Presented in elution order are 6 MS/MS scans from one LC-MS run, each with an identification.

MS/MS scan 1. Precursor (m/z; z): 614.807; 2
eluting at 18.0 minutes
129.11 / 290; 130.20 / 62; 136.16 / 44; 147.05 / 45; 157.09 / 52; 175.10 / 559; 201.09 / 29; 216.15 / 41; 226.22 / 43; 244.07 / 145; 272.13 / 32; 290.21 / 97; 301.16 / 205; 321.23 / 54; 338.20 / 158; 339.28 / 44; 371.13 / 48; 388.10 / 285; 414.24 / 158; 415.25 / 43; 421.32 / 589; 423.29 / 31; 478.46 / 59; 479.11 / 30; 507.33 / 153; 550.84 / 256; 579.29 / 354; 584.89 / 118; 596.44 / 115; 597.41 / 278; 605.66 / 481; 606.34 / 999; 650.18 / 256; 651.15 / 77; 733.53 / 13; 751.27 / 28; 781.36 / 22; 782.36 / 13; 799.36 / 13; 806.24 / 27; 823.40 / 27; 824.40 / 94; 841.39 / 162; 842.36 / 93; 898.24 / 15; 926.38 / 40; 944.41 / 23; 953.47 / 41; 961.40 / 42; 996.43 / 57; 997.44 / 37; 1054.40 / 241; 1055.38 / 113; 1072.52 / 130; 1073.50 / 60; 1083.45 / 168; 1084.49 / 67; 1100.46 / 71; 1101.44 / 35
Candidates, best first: {"KSGDFDTFRR": "99%"}
Bonds covered: 7 of 9
Neutral mass: 1227.599 Da
Residues the ladder does not order: G3-D4, F5-D6
Peaks accounted for:
129.11 / 290 "n/a"; 130.20 / 62 "n/a"; 136.16 / 44 "n/a"; 147.05 / 45 "n/a"; 157.09 / 52 "y1-18"; 175.10 / 559 "y1"; 201.09 / 29 "n/a"; 216.15 / 41 "b2"; 226.22 / 43 "n/a"; 244.07 / 145 "n/a"; 272.13 / 32 "n/a"; 290.21 / 97 "n/a"; 301.16 / 205 "n/a"; 321.23 / 54 "n/a"; 338.20 / 158 "n/a"; 339.28 / 44 "n/a"; 371.13 / 48 "b4-17"; 388.10 / 285 "b4"; 414.24 / 158 "n/a"; 415.25 / 43 "n/a"; 421.32 / 589 "y6^2"; 423.29 / 31 "n/a"; 478.46 / 59 "n/a"; 479.11 / 30 "n/a"; 507.33 / 153 "y8^2"; 550.84 / 256 "y9^2"; 579.29 / 354 "y4"; 584.89 / 118 "n/a"; 596.44 / 115 "n/a"; 597.41 / 278 "n/a"; 605.66 / 481 "prec-18^2"; 606.34 / 999 "n/a"; 650.18 / 256 "b6"; 651.15 / 77 "b6 M+1"; 733.53 / 13 "n/a"; 751.27 / 28 "b7"; 781.36 / 22 "n/a"; 782.36 / 13 "n/a"; 799.36 / 13 "n/a"; 806.24 / 27 "n/a"; 823.40 / 27 "y6-18"; 824.40 / 94 "y6-17"; 841.39 / 162 "y6"; 842.36 / 93 "y6 M+1"; 898.24 / 15 "b8"; 926.38 / 40 "n/a"; 944.41 / 23 "n/a"; 953.47 / 41 "n/a"; 961.40 / 42 "n/a"; 996.43 / 57 "y8-17"; 997.44 / 37 "y8-17 M+1"; 1054.40 / 241 "b9"; 1055.38 / 113 "b9 M+1"; 1072.52 / 130 "n/a"; 1073.50 / 60 "n/a"; 1083.45 / 168 "y9-17"; 1084.49 / 67 "y9-17 M+1"; 1100.46 / 71 "y9"; 1101.44 / 35 "y9 M+1"

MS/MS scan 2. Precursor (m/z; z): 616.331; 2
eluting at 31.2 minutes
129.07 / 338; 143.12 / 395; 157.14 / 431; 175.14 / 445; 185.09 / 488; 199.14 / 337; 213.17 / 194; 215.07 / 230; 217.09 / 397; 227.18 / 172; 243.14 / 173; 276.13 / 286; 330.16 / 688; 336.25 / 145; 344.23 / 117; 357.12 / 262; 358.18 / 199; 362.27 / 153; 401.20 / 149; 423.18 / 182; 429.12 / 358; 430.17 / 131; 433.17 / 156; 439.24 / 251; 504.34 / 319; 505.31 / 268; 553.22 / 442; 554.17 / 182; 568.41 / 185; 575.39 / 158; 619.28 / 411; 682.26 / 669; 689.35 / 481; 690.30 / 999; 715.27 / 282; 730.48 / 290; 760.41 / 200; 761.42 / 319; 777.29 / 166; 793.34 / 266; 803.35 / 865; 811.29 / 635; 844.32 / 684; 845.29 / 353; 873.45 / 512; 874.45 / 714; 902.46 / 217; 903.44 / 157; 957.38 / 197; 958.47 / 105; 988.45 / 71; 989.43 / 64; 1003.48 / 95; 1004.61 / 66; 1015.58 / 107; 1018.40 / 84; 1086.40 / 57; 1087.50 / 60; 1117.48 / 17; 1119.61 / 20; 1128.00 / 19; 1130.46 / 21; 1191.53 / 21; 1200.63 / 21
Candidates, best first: {"TDLVIAGEAAGSK": "99%"}
Bonds covered: 8 of 12
Neutral mass: 1230.647 Da
Residues the ladder does not order: G7-E8, A10-K13
Peaks accounted for:
129.07 / 338 "y1-18"; 143.12 / 395 "n/a"; 157.14 / 431 "n/a"; 175.14 / 445 "n/a"; 185.09 / 488 "n/a"; 199.14 / 337 "b2-18"; 213.17 / 194 "n/a"; 215.07 / 230 "n/a"; 217.09 / 397 "b2"; 227.18 / 172 "n/a"; 243.14 / 173 "n/a"; 276.13 / 286 "n/a"; 330.16 / 688 "b3"; 336.25 / 145 "n/a"; 344.23 / 117 "y4-18"; 357.12 / 262 "n/a"; 358.18 / 199 "n/a"; 362.27 / 153 "y4"; 401.20 / 149 "a4"; 423.18 / 182 "n/a"; 429.12 / 358 "b4"; 430.17 / 131 "b4 M+1"; 433.17 / 156 "y5"; 439.24 / 251 "n/a"; 504.34 / 319 "n/a"; 505.31 / 268 "n/a"; 553.22 / 442 "n/a"; 554.17 / 182 "n/a"; 568.41 / 185 "n/a"; 575.39 / 158 "n/a"; 619.28 / 411 "y7"; 682.26 / 669 "n/a"; 689.35 / 481 "n/a"; 690.30 / 999 "y8"; 715.27 / 282 "n/a"; 730.48 / 290 "n/a"; 760.41 / 200 "n/a"; 761.42 / 319 "n/a"; 777.29 / 166 "n/a"; 793.34 / 266 "n/a"; 803.35 / 865 "y9"; 811.29 / 635 "n/a"; 844.32 / 684 "n/a"; 845.29 / 353 "n/a"; 873.45 / 512 "n/a"; 874.45 / 714 "n/a"; 902.46 / 217 "y10"; 903.44 / 157 "y10 M+1"; 957.38 / 197 "n/a"; 958.47 / 105 "n/a"; 988.45 / 71 "n/a"; 989.43 / 64 "n/a"; 1003.48 / 95 "n/a"; 1004.61 / 66 "n/a"; 1015.58 / 107 "y11"; 1018.40 / 84 "n/a"; 1086.40 / 57 "n/a"; 1087.50 / 60 "n/a"; 1117.48 / 17 "n/a"; 1119.61 / 20 "n/a"; 1128.00 / 19 "n/a"; 1130.46 / 21 "y12"; 1191.53 / 21 "n/a"; 1200.63 / 21 "n/a"

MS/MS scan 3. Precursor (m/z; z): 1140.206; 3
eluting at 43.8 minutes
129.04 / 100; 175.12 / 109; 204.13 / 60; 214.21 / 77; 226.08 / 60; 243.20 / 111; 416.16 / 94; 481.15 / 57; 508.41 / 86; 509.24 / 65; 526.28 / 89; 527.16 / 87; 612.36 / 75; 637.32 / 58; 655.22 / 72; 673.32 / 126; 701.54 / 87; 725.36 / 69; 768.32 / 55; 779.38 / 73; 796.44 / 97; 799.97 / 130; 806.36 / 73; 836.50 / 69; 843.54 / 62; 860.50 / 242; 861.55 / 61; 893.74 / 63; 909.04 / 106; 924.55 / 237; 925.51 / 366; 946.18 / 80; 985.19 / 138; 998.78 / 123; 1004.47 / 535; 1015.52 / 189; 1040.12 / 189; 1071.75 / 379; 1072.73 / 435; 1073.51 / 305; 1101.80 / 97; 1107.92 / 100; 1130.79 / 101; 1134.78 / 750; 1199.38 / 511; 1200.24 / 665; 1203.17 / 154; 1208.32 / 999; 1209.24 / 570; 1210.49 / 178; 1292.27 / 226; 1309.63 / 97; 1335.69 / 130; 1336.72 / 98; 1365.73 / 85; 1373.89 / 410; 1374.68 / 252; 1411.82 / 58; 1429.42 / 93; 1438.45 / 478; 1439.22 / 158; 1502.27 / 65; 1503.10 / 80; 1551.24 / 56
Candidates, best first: {"SDVNKEYYTQNMEREISNSDGTRPVGMLGK": "90%"}
Bonds covered: 11 of 29
Neutral mass: 3417.596 Da
Residues the ladder does not order: S1-V3, Y8-E13, R14-N18, G21-R23, P24-L28, G29-K30
Peaks accounted for:
129.04 / 100 "y1-18"; 175.12 / 109 "a2"; 204.13 / 60 "y2"; 214.21 / 77 "n/a"; 226.08 / 60 "n/a"; 243.20 / 111 "n/a"; 416.16 / 94 "b4"; 481.15 / 57 "n/a"; 508.41 / 86 "y10^2"; 509.24 / 65 "n/a"; 526.28 / 89 "b5-18"; 527.16 / 87 "n/a"; 612.36 / 75 "n/a"; 637.32 / 58 "n/a"; 655.22 / 72 "b6-18"; 673.32 / 126 "b6"; 701.54 / 87 "y7"; 725.36 / 69 "n/a"; 768.32 / 55 "n/a"; 779.38 / 73 "n/a"; 796.44 / 97 "n/a"; 799.97 / 130 "n/a"; 806.36 / 73 "n/a"; 836.50 / 69 "b7"; 843.54 / 62 "n/a"; 860.50 / 242 "n/a"; 861.55 / 61 "n/a"; 893.74 / 63 "n/a"; 909.04 / 106 "y17^2"; 924.55 / 237 "n/a"; 925.51 / 366 "n/a"; 946.18 / 80 "n/a"; 985.19 / 138 "n/a"; 998.78 / 123 "n/a"; 1004.47 / 535 "n/a"; 1015.52 / 189 "y10"; 1040.12 / 189 "y27^3"; 1071.75 / 379 "n/a"; 1072.73 / 435 "b28^3"; 1073.51 / 305 "n/a"; 1101.80 / 97 "b18^2"; 1107.92 / 100 "n/a"; 1130.79 / 101 "y11"; 1134.78 / 750 "n/a"; 1199.38 / 511 "n/a"; 1200.24 / 665 "n/a"; 1203.17 / 154 "n/a"; 1208.32 / 999 "n/a"; 1209.24 / 570 "n/a"; 1210.49 / 178 "b10-18 or y22^2"; 1292.27 / 226 "y23^2"; 1309.63 / 97 "n/a"; 1335.69 / 130 "n/a"; 1336.72 / 98 "n/a"; 1365.73 / 85 "n/a"; 1373.89 / 410 "y24^2"; 1374.68 / 252 "n/a"; 1411.82 / 58 "n/a"; 1429.42 / 93 "y25-18^2"; 1438.45 / 478 "y25^2"; 1439.22 / 158 "n/a"; 1502.27 / 65 "y26^2"; 1503.10 / 80 "n/a"; 1551.24 / 56 "n/a"

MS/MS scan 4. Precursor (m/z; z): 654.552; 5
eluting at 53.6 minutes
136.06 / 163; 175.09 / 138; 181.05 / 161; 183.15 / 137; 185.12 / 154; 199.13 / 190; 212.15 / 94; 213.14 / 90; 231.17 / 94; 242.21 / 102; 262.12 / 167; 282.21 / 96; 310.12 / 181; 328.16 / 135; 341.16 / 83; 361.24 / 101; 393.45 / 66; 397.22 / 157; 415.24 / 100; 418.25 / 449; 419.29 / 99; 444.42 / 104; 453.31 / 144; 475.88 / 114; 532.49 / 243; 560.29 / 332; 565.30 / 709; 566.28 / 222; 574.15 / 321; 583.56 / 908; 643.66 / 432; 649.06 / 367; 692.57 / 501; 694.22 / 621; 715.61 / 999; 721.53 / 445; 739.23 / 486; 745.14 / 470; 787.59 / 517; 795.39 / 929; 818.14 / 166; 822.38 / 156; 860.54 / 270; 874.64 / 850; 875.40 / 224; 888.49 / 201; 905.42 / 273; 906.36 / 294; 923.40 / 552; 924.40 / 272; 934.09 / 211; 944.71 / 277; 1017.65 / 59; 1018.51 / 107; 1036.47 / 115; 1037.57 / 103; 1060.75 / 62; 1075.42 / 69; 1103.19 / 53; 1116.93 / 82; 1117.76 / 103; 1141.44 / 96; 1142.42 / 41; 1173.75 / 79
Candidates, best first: {"IREQIARGELKPGDALPTESALQTEFGVSR": "99%"}
Bonds covered: 13 of 29
Neutral mass: 3267.724 Da
Residues the ladder does not order: I1-R2, E3-L16, P17-E19
Peaks accounted for:
136.06 / 163 "b2^2"; 175.09 / 138 "y1"; 181.05 / 161 "y3^2"; 183.15 / 137 "n/a"; 185.12 / 154 "n/a"; 199.13 / 190 "n/a"; 212.15 / 94 "n/a"; 213.14 / 90 "n/a"; 231.17 / 94 "n/a"; 242.21 / 102 "a2"; 262.12 / 167 "y2"; 282.21 / 96 "n/a"; 310.12 / 181 "n/a"; 328.16 / 135 "n/a"; 341.16 / 83 "n/a"; 361.24 / 101 "y3"; 393.45 / 66 "n/a"; 397.22 / 157 "n/a"; 415.24 / 100 "n/a"; 418.25 / 449 "y4"; 419.29 / 99 "y4 M+1"; 444.42 / 104 "n/a"; 453.31 / 144 "n/a"; 475.88 / 114 "n/a"; 532.49 / 243 "n/a"; 560.29 / 332 "n/a"; 565.30 / 709 "y5"; 566.28 / 222 "y5 M+1"; 574.15 / 321 "n/a"; 583.56 / 908 "b16^3 or b10^2"; 643.66 / 432 "n/a"; 649.06 / 367 "n/a"; 692.57 / 501 "b19^3"; 694.22 / 621 "y6"; 715.61 / 999 "n/a"; 721.53 / 445 "b20^3"; 739.23 / 486 "n/a"; 745.14 / 470 "b21^3"; 787.59 / 517 "n/a"; 795.39 / 929 "y7"; 818.14 / 166 "b15^2 or y15^2"; 822.38 / 156 "n/a"; 860.54 / 270 "n/a"; 874.64 / 850 "b16^2"; 875.40 / 224 "n/a"; 888.49 / 201 "n/a"; 905.42 / 273 "y8-18"; 906.36 / 294 "y8-17"; 923.40 / 552 "y8"; 924.40 / 272 "y8 M+1"; 934.09 / 211 "n/a"; 944.71 / 277 "n/a"; 1017.65 / 59 "n/a"; 1018.51 / 107 "y9-18"; 1036.47 / 115 "y9"; 1037.57 / 103 "n/a"; 1060.75 / 62 "n/a"; 1075.42 / 69 "n/a"; 1103.19 / 53 "n/a"; 1116.93 / 82 "b21^2"; 1117.76 / 103 "n/a"; 1141.44 / 96 "n/a"; 1142.42 / 41 "n/a"; 1173.75 / 79 "b22^2"

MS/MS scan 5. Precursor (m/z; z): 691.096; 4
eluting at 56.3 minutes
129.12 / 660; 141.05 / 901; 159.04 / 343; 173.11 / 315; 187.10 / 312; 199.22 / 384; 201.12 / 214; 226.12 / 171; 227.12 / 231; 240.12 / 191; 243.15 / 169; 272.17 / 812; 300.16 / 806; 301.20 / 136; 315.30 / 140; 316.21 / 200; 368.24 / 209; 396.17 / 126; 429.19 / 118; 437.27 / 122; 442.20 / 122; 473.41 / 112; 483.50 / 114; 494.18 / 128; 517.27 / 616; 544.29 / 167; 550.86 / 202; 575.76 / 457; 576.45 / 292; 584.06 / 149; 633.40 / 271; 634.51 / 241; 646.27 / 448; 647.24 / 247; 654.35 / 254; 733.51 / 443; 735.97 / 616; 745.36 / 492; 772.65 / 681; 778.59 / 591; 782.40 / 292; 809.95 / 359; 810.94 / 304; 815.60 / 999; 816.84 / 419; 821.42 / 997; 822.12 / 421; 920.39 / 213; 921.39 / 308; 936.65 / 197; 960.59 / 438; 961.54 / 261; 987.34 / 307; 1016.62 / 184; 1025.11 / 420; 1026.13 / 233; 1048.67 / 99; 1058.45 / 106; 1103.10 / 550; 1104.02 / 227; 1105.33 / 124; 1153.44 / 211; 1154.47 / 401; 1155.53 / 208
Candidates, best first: {"LWEQGVEGIEKYNDINKVEPMNR": "99%"}
Bonds covered: 12 of 22
Neutral mass: 2760.355 Da
Residues the ladder does not order: L1-W2, G5-V6, G8-I9, E10-D14, P20-R23
Peaks accounted for:
129.12 / 660 "n/a"; 141.05 / 901 "n/a"; 159.04 / 343 "W immonium"; 173.11 / 315 "n/a"; 187.10 / 312 "n/a"; 199.22 / 384 "n/a"; 201.12 / 214 "n/a"; 226.12 / 171 "n/a"; 227.12 / 231 "n/a"; 240.12 / 191 "n/a"; 243.15 / 169 "n/a"; 272.17 / 812 "a2"; 300.16 / 806 "b2"; 301.20 / 136 "n/a"; 315.30 / 140 "n/a"; 316.21 / 200 "n/a"; 368.24 / 209 "n/a"; 396.17 / 126 "n/a"; 429.19 / 118 "b3"; 437.27 / 122 "y7^2"; 442.20 / 122 "n/a"; 473.41 / 112 "n/a"; 483.50 / 114 "n/a"; 494.18 / 128 "y8^2"; 517.27 / 616 "y4"; 544.29 / 167 "n/a"; 550.86 / 202 "y9^2"; 575.76 / 457 "n/a"; 576.45 / 292 "n/a"; 584.06 / 149 "y14^3"; 633.40 / 271 "n/a"; 634.51 / 241 "n/a"; 646.27 / 448 "y5"; 647.24 / 247 "y5 M+1"; 654.35 / 254 "n/a"; 733.51 / 443 "n/a"; 735.97 / 616 "y19^3"; 745.36 / 492 "y6"; 772.65 / 681 "n/a"; 778.59 / 591 "y20^3"; 782.40 / 292 "n/a"; 809.95 / 359 "n/a"; 810.94 / 304 "n/a"; 815.60 / 999 "n/a"; 816.84 / 419 "n/a"; 821.42 / 997 "y21^3"; 822.12 / 421 "n/a"; 920.39 / 213 "n/a"; 921.39 / 308 "n/a"; 936.65 / 197 "n/a"; 960.59 / 438 "y16^2"; 961.54 / 261 "n/a"; 987.34 / 307 "y8"; 1016.62 / 184 "n/a"; 1025.11 / 420 "y17^2"; 1026.13 / 233 "n/a"; 1048.67 / 99 "n/a"; 1058.45 / 106 "b18^2"; 1103.10 / 550 "y19^2"; 1104.02 / 227 "n/a"; 1105.33 / 124 "n/a"; 1153.44 / 211 "n/a"; 1154.47 / 401 "n/a"; 1155.53 / 208 "n/a"

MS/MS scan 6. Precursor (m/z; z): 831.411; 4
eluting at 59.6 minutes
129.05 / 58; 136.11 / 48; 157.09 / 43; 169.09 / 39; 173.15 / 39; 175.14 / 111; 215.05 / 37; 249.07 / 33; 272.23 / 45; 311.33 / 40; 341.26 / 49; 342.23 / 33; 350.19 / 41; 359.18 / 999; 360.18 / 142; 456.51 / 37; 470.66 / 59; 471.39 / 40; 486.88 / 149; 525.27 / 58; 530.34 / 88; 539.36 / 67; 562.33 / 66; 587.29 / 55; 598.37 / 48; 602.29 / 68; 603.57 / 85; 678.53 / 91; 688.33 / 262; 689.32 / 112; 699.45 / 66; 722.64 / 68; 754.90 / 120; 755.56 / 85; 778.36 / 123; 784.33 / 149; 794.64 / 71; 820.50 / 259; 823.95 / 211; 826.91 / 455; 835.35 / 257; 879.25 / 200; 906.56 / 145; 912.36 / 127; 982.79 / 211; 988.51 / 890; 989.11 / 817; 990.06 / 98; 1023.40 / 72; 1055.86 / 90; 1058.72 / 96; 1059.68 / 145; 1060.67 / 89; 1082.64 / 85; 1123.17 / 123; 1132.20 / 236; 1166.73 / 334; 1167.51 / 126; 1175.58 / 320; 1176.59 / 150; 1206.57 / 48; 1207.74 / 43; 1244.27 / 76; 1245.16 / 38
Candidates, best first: {"RFEEHLQHEAEERLQTMVSHFTIDPSR": "90%"}
Bonds covered: 13 of 26
Neutral mass: 3321.615 Da
Residues the ladder does not order: R1-E4, L6-Q7, E11-V18, I23-D24, P25-S26
Peaks accounted for:
129.05 / 58 "a1"; 136.11 / 48 "n/a"; 157.09 / 43 "y1-18"; 169.09 / 39 "n/a"; 173.15 / 39 "n/a"; 175.14 / 111 "y1"; 215.05 / 37 "n/a"; 249.07 / 33 "n/a"; 272.23 / 45 "n/a"; 311.33 / 40 "n/a"; 341.26 / 49 "n/a"; 342.23 / 33 "n/a"; 350.19 / 41 "b5^2"; 359.18 / 999 "y3"; 360.18 / 142 "y3 M+1"; 456.51 / 37 "n/a"; 470.66 / 59 "b7^2"; 471.39 / 40 "n/a"; 486.88 / 149 "y8^2"; 525.27 / 58 "n/a"; 530.34 / 88 "y9^2 or b8-18^2"; 539.36 / 67 "b8^2"; 562.33 / 66 "b4"; 587.29 / 55 "y5"; 598.37 / 48 "n/a"; 602.29 / 68 "n/a"; 603.57 / 85 "n/a"; 678.53 / 91 "n/a"; 688.33 / 262 "y6"; 689.32 / 112 "y6 M+1"; 699.45 / 66 "b5"; 722.64 / 68 "n/a"; 754.90 / 120 "n/a"; 755.56 / 85 "b18^3"; 778.36 / 123 "n/a"; 784.33 / 149 "a6 or b19^3"; 794.64 / 71 "n/a"; 820.50 / 259 "n/a"; 823.95 / 211 "n/a"; 826.91 / 455 "prec-18^4"; 835.35 / 257 "y7"; 879.25 / 200 "b21^3"; 906.56 / 145 "n/a"; 912.36 / 127 "a7"; 982.79 / 211 "n/a"; 988.51 / 890 "n/a"; 989.11 / 817 "b24^3"; 990.06 / 98 "n/a"; 1023.40 / 72 "y17^2"; 1055.86 / 90 "n/a"; 1058.72 / 96 "n/a"; 1059.68 / 145 "n/a"; 1060.67 / 89 "n/a"; 1082.64 / 85 "n/a"; 1123.17 / 123 "n/a"; 1132.20 / 236 "n/a"; 1166.73 / 334 "n/a"; 1167.51 / 126 "n/a"; 1175.58 / 320 "b19^2"; 1176.59 / 150 "n/a"; 1206.57 / 48 "b9"; 1207.74 / 43 "b9 M+1"; 1244.27 / 76 "n/a"; 1245.16 / 38 "n/a"

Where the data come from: Proteins were digested with trypsin. Data were collected with HCD fragmentation on Orbitrap Fusion. Fragment tolerance: 0.5 m/z.